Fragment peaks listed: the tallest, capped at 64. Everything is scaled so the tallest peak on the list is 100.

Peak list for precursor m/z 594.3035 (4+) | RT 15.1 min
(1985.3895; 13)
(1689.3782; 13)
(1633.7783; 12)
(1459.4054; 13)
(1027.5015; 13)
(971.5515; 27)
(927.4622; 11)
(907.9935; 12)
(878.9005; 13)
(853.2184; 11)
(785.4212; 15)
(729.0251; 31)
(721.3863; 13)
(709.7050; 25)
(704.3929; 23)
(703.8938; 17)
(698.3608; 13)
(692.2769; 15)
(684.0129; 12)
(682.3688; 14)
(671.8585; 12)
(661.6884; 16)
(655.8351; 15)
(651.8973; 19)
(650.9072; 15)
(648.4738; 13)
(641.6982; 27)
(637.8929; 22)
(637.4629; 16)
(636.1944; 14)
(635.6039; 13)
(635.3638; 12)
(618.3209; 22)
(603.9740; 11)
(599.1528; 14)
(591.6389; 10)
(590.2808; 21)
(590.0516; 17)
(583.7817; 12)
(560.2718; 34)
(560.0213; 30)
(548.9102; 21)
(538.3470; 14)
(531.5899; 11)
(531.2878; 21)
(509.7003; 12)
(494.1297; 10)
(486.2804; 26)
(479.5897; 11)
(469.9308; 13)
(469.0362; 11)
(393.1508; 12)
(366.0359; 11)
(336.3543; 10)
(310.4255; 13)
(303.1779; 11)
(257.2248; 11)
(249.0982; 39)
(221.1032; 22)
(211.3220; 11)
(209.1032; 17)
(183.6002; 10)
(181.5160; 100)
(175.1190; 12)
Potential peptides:
- (pyro)-QHGSGGGAGLYHAVQPQHALHLR (probable, 90%)
Mods: cyclisation to pyroglutamate on the N-terminus
Explained intensity: 23%
Protein match: Uncharacterized protein (CHLRE_03g199871v5, A0A2K3DZJ7)
Protein's organism: Chlamydomonas reinhardtii
Order not fixed by the main ion series: Q1-H2, G3-S4, G5-G9, A13-Q15, P16-A19, L20-L22
Identified fragments:
  175.12 y1
  221.10 a2
  249.10 b2
  393.15 b4
  486.28 y8^2
  538.35 y4
  590.05 precursor-NH3^4
  635.36 y11^2
  692.28 b9
  703.89 y12^2
  704.39 y12^2 iso1
  785.42 y13^2
  971.55 y8

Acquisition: Sample source (organism): Chlamydomonas reinhardtii. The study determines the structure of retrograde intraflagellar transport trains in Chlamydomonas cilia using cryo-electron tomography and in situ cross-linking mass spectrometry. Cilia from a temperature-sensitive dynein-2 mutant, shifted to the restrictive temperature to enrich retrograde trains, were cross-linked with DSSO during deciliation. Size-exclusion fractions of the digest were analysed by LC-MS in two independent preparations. Conditions of this sample: strain: CC-4422 (dhc1b-3, mt+); genotype: dhc1b-3 temperature-sensitive dynein-2 heavy chain mutant; material: cilia; treatment: 34 °C for 10 hours, in situ DSSO cross-linking; medium: Tris-acetate-phosphate (TAP); extract: DSSO cross-linked peptides, size exclusion chromatography fraction; fraction: SEC B2. Protein digestion was performed with trypsin. The peptides were measured on Orbitrap Eclipse.